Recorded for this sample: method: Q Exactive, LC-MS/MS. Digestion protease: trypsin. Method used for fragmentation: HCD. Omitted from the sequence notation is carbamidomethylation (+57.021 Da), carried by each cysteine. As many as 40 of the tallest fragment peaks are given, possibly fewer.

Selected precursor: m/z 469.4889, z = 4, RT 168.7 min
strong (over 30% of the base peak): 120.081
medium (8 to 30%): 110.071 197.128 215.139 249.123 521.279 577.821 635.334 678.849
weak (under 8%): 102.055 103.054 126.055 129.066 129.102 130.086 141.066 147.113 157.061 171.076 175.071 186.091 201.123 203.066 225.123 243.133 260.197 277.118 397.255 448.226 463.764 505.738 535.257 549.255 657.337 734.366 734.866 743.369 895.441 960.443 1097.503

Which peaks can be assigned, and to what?
y1	147.113
y2	260.197
y3	397.255
y5	657.337
y7++	463.764
y8++	521.279
y9++	577.821
y10++	635.334
y11++	678.849
y12++	743.369
b2	243.133
y1-H2O	129.102
y1-NH3	130.086
y12-H2O++	734.366
b2-H2O	225.123
a1	102.055
a2	215.139
int(SD-CO)	175.071
int(SD)	203.066
int(FE-CO)	249.123
int(FE)	277.118
immonium H	110.071
immonium F	120.081
y12-H2O++ isotope	734.866

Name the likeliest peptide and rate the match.
ELFESDLDRIMEHIK [0.99]

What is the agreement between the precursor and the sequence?
Expected m/z 469.4884; deviation +1.1 ppm.

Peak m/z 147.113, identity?
At m/z 147.113 the ion is y1, which denotes the last residue (K), charge 1+.

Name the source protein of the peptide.
Dimethylglycine dehydrogenase, mitochondrial (DMGDH, Q9UI17), residues 336 to 350.

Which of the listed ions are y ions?
y1, y2, y3, y5, y7, y8, y9, y10, y11 and y12.